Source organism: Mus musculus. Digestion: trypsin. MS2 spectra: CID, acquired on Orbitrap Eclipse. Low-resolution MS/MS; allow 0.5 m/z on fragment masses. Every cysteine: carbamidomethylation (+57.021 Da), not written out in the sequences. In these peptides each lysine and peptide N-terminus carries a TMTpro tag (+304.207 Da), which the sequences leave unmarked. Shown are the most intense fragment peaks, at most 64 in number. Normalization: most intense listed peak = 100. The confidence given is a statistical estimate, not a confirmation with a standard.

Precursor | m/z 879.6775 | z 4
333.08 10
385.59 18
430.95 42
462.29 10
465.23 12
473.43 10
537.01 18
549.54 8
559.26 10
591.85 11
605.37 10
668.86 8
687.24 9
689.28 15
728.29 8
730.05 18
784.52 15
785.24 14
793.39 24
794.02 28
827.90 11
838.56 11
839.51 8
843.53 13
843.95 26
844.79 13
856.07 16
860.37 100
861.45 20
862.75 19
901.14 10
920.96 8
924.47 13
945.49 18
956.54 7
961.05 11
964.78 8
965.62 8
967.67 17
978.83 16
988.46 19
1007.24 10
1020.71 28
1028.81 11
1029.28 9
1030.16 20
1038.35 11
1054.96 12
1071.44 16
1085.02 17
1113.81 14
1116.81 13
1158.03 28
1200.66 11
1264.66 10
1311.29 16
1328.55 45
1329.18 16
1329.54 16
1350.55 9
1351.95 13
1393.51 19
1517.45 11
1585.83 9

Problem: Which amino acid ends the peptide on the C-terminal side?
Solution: It is arginine (R).

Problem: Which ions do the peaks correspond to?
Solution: y3 at 333.08; y8^2 at 430.95; b3 at 689.28; y8 at 860.37; y8+i at 861.45; b5 at 945.49; b13^2 at 964.78; y9 at 988.46; b14^2 at 1029.28; y18^2 at 1030.16; y20^2 at 1158.03; b17^2 at 1200.66; b18^2 at 1264.66; b19^2 at 1328.55; y23^2 at 1350.55; b10 at 1585.83

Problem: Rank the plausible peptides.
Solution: QQQQQQQQQQSQQQSQQQQPQSSQGTR
Est. probability: 99%